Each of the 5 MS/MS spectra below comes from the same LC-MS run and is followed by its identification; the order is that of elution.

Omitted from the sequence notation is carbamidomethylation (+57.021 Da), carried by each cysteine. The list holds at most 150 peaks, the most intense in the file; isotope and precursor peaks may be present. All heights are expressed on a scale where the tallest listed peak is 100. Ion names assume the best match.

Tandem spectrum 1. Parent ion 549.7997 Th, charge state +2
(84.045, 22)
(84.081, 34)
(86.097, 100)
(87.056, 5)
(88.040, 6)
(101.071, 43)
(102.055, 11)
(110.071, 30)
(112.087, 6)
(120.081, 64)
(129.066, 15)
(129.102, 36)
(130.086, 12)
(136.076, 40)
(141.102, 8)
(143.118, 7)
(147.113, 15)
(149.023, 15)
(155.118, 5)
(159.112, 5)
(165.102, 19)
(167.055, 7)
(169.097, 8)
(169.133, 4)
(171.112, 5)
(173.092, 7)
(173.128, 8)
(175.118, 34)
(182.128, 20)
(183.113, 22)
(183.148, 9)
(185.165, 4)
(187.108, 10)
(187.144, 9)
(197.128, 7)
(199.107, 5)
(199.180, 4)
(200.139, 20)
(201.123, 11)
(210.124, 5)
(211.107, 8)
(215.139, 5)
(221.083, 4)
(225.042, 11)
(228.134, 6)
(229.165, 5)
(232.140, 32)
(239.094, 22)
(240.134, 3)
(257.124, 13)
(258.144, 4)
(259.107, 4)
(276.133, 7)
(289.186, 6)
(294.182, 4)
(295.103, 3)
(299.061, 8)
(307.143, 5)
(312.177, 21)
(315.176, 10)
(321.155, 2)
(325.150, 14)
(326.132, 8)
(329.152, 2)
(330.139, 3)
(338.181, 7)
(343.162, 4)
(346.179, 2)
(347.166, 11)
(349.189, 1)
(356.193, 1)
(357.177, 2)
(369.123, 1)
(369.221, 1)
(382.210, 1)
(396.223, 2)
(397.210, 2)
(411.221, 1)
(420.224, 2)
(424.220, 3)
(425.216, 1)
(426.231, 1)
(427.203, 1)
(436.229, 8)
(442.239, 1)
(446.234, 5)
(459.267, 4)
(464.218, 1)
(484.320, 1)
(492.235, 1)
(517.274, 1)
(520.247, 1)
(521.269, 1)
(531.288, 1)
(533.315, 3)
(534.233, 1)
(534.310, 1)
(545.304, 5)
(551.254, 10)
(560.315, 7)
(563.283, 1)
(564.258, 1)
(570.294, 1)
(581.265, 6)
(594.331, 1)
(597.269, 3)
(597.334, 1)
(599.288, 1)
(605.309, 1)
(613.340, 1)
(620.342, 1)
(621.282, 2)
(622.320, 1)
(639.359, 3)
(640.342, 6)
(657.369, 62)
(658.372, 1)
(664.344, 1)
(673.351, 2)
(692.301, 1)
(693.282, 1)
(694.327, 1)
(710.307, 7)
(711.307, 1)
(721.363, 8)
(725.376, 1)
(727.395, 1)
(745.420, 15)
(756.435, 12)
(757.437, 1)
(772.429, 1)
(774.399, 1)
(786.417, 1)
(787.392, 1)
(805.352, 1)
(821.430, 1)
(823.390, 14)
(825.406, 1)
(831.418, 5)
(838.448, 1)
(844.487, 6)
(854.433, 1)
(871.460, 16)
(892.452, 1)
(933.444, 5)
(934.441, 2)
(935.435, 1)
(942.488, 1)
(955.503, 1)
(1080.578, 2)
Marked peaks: 84.045 -> imm(Q-NH3), 86.097 -> imm(L/I), 87.056 -> imm(N), 88.040 -> imm(D), 101.071 -> a(1), 112.087 -> imm(R-NH3), 175.118 -> y(1), 200.139 -> a(2), 210.124 -> b(2)-H2O, 211.107 -> b(2)-NH3, 228.134 -> b(2), 232.140 -> y(2), 325.150 -> b(3)-H2O, 326.132 -> b(3)-NH3, 329.152 -> y(3)-NH3, 343.162 -> b(3), 346.179 -> y(3), 411.221 -> VDVP internal, 424.220 -> b(4)-H2O, 426.231 -> PTLN internal, 436.229 -> y(8)^2, 442.239 -> y(4)-NH3, 459.267 -> y(4), 521.269 -> b(5)-H2O, 560.315 -> y(5), 622.320 -> b(6)-H2O, 639.359 -> y(6)-H2O, 657.369 -> y(6), 658.372 -> y(6) iso1, 756.435 -> y(7), 757.437 -> y(7) iso1, 854.433 -> y(8)-NH3, 871.460 -> y(8)
Suggested sequence: QVDVPTLNGR - confident, 99%

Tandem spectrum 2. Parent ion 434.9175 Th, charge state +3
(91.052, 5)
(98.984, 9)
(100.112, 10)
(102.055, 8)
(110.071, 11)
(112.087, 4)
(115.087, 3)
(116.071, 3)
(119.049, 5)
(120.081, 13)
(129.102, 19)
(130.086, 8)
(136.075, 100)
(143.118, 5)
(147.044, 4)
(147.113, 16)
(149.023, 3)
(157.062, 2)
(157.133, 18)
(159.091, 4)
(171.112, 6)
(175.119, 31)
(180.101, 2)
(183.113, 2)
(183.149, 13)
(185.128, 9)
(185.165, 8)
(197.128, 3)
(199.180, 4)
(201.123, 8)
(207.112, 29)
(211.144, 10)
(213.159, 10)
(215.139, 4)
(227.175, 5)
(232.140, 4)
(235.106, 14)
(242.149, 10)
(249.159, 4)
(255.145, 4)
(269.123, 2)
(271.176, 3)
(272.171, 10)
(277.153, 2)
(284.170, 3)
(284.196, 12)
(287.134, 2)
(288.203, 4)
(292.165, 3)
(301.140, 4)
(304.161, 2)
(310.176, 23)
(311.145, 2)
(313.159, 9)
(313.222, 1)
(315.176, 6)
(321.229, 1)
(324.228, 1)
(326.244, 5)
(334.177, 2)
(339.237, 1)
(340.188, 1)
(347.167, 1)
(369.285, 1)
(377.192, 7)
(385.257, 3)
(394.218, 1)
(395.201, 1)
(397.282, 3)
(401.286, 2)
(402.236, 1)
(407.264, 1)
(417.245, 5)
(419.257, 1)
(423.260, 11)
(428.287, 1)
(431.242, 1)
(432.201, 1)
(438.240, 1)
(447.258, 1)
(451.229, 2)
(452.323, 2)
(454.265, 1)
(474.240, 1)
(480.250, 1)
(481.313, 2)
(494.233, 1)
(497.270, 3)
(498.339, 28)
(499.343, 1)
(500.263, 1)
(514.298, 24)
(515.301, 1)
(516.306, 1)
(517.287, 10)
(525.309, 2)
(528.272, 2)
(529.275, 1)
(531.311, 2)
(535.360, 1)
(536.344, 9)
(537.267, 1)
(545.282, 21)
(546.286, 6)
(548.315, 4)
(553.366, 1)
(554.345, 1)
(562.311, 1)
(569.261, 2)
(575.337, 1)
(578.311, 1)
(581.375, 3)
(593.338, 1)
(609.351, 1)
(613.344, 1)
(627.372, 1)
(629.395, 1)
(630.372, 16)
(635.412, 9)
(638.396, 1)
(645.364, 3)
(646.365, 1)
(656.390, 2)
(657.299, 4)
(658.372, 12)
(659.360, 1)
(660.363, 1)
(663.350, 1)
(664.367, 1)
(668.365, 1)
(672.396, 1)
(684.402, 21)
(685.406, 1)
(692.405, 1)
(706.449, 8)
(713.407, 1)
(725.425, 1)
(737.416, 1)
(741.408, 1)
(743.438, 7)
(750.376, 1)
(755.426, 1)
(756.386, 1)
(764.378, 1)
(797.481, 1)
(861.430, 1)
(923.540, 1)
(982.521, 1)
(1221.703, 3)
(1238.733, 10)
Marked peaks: 112.087 -> imm(R-NH3), 136.075 -> imm(Y), 175.119 -> y(1), 255.145 -> y(2)-NH3, 272.171 -> y(2), 321.229 -> b(3)-H2O, 324.228 -> PLL internal, 339.237 -> b(3), 385.257 -> y(3), 451.229 -> b(8)-NH3^2, 452.323 -> b(4), 474.240 -> y(8)-NH3^2, 535.360 -> b(5)-H2O, 536.344 -> b(5)-NH3, 548.315 -> y(4), 553.366 -> b(5), 663.350 -> y(5), 737.416 -> b(7)-H2O, 750.376 -> y(6), 755.426 -> b(7)
Suggested sequence: KPLLTSDYIPR - probable, 95%
Probable co-eluting peptide: YAVLLYK [z=2] - 147.113 -> y(1), 235.106 -> b(2), 310.176 -> y(2), 334.177 -> b(3), 423.260 -> y(3), 447.258 -> b(4), 635.412 -> y(5), 706.449 -> y(6)

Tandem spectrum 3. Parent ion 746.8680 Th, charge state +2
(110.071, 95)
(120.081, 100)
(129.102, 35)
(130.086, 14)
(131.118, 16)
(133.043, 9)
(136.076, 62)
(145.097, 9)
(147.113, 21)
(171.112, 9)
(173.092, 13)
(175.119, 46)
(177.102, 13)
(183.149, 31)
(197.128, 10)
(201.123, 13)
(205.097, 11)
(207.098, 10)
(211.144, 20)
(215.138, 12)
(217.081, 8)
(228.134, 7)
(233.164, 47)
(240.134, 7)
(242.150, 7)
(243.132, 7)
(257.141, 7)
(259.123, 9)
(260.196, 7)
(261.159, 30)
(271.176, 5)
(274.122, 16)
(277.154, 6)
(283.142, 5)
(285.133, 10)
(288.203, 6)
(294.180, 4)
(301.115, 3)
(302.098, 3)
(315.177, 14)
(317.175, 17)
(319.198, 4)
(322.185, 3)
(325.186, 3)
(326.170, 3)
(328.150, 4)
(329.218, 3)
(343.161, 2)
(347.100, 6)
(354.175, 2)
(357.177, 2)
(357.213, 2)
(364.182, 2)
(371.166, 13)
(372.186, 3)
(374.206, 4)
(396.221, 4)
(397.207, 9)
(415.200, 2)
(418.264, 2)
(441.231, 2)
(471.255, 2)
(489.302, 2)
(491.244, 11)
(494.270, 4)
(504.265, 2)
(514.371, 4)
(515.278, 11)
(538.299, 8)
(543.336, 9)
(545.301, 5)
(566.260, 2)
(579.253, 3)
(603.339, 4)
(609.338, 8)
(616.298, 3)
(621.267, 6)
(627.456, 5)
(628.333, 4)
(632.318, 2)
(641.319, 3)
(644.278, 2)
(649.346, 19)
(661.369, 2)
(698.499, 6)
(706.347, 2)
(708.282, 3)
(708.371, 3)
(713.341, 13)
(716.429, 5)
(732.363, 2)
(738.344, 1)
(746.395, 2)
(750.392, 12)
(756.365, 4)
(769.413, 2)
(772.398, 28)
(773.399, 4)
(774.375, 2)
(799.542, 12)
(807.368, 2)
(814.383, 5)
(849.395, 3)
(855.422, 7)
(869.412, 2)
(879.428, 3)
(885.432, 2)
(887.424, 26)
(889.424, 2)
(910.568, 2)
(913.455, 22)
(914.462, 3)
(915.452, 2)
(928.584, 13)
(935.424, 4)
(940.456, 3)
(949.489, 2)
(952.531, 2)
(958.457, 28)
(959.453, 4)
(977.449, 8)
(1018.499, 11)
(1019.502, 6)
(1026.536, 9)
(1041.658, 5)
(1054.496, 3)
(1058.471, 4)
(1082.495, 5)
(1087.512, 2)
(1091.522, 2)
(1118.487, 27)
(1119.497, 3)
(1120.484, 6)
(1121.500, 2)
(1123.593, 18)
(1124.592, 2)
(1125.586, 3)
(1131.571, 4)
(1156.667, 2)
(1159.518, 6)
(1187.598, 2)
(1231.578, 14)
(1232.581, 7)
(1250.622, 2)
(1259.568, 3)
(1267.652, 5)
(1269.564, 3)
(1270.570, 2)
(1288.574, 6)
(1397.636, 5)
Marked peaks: 120.081 -> imm(F), 133.043 -> imm(C(cam)), 136.076 -> imm(Y), 175.119 -> y(1), 233.164 -> a(2), 261.159 -> b(2), 271.176 -> y(2)-NH3, 288.203 -> y(2), 347.100 -> CAD internal, 538.299 -> y(4), 609.338 -> y(5), 616.298 -> y(10)^2, 772.398 -> y(6), 773.399 -> y(6) iso1, 869.412 -> y(7)-H2O, 887.424 -> y(7), 940.456 -> y(8)-H2O, 958.457 -> y(8), 959.453 -> y(8) iso1, 1118.487 -> y(9), 1119.497 -> y(9) iso1, 1231.578 -> y(10), 1232.581 -> y(10) iso1
Suggested sequence: FLLCADYASYIR selected as M+1 - probable, 90% or GFTPLYTPFFM[Oxidation]R - unlikely, 5%
More than one sequence is compatible with the scan.

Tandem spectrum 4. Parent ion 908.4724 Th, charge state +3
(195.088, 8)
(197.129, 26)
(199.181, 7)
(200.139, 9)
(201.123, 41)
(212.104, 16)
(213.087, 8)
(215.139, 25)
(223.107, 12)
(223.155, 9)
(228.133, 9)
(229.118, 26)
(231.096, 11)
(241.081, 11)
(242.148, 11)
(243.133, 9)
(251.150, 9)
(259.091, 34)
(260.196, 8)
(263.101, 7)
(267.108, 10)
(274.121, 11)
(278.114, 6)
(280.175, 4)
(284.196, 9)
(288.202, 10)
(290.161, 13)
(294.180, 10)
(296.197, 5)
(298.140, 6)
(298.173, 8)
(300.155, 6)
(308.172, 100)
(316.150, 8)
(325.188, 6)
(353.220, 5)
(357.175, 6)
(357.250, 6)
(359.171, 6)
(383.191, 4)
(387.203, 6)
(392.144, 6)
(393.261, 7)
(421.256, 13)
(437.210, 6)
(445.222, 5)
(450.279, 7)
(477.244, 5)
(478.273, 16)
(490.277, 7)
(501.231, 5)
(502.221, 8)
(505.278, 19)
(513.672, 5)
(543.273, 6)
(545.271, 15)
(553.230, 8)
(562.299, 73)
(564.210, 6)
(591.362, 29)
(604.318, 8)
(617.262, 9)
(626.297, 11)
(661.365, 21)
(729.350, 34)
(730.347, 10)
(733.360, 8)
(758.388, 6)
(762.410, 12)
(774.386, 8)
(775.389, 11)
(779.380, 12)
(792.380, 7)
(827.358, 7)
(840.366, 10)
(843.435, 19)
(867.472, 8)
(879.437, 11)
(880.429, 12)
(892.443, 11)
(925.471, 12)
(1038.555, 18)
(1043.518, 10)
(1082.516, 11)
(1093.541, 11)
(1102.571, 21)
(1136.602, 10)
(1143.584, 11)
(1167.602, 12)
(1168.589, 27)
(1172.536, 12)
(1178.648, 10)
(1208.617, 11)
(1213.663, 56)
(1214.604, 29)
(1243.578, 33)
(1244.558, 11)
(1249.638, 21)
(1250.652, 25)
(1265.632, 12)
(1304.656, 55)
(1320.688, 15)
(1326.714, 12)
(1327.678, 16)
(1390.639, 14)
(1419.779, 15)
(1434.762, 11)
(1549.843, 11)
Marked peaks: 280.175 -> a(3), 284.196 -> LGL internal, 290.161 -> b(3)-H2O, 294.180 -> y(2), 308.172 -> b(3), 359.171 -> PNF internal, 387.203 -> LIC internal, 393.261 -> a(4), 421.256 -> b(4), 450.279 -> a(5), 478.273 -> b(5), 505.278 -> y(4), 545.271 -> y(5)-NH3, 562.299 -> y(5), 591.362 -> b(6), 604.318 -> b(11)^2, 661.365 -> y(6), 762.410 -> y(7), 843.435 -> b(15)^2, 925.471 -> y(8), 1038.555 -> y(9), 1143.584 -> y(20)-NH3^2, 1167.602 -> y(10), 1208.617 -> y(21)^2, 1304.656 -> y(11), 1320.688 -> b(12), 1419.779 -> b(13)
Suggested sequence: LGHLGLICVEDLVHEIYTVGPNFK - probable, 90%

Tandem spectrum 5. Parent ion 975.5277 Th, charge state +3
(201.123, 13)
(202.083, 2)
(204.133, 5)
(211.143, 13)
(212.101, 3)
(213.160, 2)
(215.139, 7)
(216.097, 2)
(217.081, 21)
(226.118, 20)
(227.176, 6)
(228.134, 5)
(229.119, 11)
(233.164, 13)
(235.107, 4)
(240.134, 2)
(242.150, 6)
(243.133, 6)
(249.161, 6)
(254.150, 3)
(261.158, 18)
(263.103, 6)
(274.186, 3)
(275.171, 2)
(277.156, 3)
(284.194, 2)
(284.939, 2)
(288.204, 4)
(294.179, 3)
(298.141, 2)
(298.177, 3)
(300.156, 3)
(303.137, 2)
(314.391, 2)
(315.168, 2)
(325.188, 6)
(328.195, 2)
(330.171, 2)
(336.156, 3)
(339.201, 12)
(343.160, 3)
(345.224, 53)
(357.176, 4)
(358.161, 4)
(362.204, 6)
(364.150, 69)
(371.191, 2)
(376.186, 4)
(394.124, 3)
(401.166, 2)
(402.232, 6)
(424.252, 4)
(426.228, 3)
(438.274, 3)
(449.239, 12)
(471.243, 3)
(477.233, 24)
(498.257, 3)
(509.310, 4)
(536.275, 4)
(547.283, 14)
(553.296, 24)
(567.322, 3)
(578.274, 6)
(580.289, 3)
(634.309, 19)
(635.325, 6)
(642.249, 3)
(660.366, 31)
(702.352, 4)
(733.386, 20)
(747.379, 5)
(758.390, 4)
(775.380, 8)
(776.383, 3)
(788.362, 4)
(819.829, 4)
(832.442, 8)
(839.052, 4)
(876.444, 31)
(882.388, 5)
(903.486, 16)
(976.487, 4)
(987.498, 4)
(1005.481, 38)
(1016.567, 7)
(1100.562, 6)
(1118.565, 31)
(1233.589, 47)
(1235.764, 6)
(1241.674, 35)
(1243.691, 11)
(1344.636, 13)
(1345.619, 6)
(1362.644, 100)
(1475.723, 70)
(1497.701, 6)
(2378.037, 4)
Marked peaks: 204.133 -> y(2), 242.150 -> b(2), 275.171 -> y(3), 357.176 -> b(3), 362.204 -> y(4), 634.309 -> y(7), 733.386 -> y(8), 832.442 -> y(9), 903.486 -> y(10), 1016.567 -> y(11), 1241.674 -> y(13)
Suggested sequence: LQDAFSSLGVPLNLDLPQIAVVGSQSAGK - probable, 85%

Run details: The material is from Schistosoma mansoni. Digestion protease: trypsin.